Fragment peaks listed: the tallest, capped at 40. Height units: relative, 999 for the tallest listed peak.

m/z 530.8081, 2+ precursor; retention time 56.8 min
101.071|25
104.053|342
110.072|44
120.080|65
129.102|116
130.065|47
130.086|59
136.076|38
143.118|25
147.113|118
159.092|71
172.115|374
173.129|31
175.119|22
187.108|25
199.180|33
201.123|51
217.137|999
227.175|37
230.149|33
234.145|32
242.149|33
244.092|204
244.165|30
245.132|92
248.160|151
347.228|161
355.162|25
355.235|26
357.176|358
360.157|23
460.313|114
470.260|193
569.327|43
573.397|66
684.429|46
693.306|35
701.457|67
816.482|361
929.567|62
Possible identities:
  MIDQLLVTK - firm, 99%
Modified residues: none
Formula: C47H85N11O14S
Calculated mass: 1059.5998 Da
Precursor mass error: +1.7 ppm
Neutral mass: 1059.602 Da
Peaks accounted for: 217.14 (a_2); 816.48 (y_7); 357.18 (internal IDQ); 104.05 (imm(M)); 244.09 (internal DQ); 470.26 (internal IDQL); 347.23 (y_3); 248.16 (y_2); 147.11 (y_1); 129.10 (y_1-18); 460.31 (y_4); 245.13 (b_2); 701.46 (y_6); 573.40 (y_5); 929.57 (y_8); 130.09 (y_1-17); 201.12 (internal VT); 684.43 (y_6-17); 227.18 (internal LL); 230.15 (y_2-18); 199.18 (internal LL-28); 242.15 (internal QL); 173.13 (internal VT-28); 355.24 (internal QLL); 101.07 (imm(Q)); 360.16 (b_3)

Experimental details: Species sampled: Drosophila melanogaster. Cleavage enzyme: trypsin. Which instrument and fragmentation? Q Exactive and HCD.